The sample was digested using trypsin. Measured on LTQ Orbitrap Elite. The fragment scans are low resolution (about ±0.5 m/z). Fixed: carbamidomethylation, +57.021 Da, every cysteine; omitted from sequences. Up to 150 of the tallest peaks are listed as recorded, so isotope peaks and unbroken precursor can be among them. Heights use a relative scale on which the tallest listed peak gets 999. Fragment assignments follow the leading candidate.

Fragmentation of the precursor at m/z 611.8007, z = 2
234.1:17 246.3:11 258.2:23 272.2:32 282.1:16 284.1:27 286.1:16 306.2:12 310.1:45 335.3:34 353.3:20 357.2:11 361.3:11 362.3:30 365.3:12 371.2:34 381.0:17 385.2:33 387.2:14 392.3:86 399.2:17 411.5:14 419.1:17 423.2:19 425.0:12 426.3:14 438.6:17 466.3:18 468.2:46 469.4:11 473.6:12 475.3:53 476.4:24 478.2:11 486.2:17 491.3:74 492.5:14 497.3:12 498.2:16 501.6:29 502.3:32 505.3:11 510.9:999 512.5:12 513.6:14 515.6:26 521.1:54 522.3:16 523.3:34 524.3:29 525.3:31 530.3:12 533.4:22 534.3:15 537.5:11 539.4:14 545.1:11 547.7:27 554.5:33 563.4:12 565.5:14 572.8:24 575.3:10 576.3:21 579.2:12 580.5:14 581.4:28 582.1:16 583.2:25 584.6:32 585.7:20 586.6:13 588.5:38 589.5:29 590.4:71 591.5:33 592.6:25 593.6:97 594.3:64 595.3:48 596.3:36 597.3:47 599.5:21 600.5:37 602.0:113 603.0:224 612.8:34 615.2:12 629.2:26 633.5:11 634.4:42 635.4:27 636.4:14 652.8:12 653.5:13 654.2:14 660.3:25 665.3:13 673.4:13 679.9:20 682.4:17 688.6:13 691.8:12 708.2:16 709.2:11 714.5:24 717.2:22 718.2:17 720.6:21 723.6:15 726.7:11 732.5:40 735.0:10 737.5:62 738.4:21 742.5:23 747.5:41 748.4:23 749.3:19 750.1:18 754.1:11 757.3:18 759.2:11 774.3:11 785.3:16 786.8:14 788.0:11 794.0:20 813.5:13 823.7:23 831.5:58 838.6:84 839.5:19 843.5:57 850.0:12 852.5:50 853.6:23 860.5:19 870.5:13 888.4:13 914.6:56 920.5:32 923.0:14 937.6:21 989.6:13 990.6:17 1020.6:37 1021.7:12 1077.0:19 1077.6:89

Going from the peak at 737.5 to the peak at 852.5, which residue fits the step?
Observed 115.0, residue mass 115.0, matched to aspartate (D).

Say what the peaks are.
* 272.2 = a3
* 335.3 = y3
* 371.2 = b4
* 392.3 = y4
* 468.2 = b5-H2O
* 469.4 = b5-H2O M+1
* 491.3 = y5
* 492.5 = y5 M+1
* 510.9 = y10++
* 590.4 = y6
* 591.5 = y6 M+1
* 603.0 = precursor-H2O++
* 732.5 = b7
* 737.5 = y7
* 738.4 = y7 M+1
* 831.5 = b8
* 852.5 = y8
* 853.6 = y8 M+1
* 1020.6 = y10
* 1021.7 = y10 M+1

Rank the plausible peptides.
DSPADFVVGTSK
Estimated confidence: 99%

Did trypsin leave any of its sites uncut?
None.

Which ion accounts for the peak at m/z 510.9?
The peak at m/z 510.9 is assigned to y10++, which represents the last 10 residues (PADFVVGTSK), charge 2+.

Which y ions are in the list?
y3, y4, y5, y6, y7, y8 and y10.

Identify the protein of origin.
Uncharacterized protein (Tb10.70.5900, Q38C50), residues 608 to 619.